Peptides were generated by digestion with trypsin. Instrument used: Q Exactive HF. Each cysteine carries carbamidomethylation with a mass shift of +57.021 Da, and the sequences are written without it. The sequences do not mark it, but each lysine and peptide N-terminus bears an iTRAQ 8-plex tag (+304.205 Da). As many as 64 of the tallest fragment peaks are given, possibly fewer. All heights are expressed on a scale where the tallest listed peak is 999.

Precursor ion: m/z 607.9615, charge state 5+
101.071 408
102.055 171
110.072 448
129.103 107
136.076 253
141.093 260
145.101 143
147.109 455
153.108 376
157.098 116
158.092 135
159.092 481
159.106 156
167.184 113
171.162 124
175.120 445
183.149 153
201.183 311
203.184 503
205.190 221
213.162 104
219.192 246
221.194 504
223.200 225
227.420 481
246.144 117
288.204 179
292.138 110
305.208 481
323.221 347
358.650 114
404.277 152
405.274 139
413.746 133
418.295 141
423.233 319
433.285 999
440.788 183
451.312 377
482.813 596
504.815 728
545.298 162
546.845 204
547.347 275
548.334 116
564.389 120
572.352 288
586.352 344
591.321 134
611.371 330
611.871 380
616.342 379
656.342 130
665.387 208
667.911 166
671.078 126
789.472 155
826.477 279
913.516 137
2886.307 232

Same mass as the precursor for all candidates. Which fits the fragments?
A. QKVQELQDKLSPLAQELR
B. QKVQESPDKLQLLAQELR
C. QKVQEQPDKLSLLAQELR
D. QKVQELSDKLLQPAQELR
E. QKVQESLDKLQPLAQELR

QKVQELQDKLSPLAQELR, listed as A. The b and y ion matches total 12 for A, 7 for B, 8 for C, 8 for D and 9 for E.

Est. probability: 0.99
Assignments: 175.120: y1, 288.204: y2, 545.298: y4, 616.342: y5, 826.477: y7, 413.746: y7++, 913.516: y8, 433.285: b2++, 546.845: b4++, 611.371: b5++, 667.911: b6++, 789.472: b8++, 158.092: y1-NH3, 405.274: a1, 101.071: Imm-Q, 102.055: Imm-E, 547.347: b4++ isotope, 611.871: b5++ isotope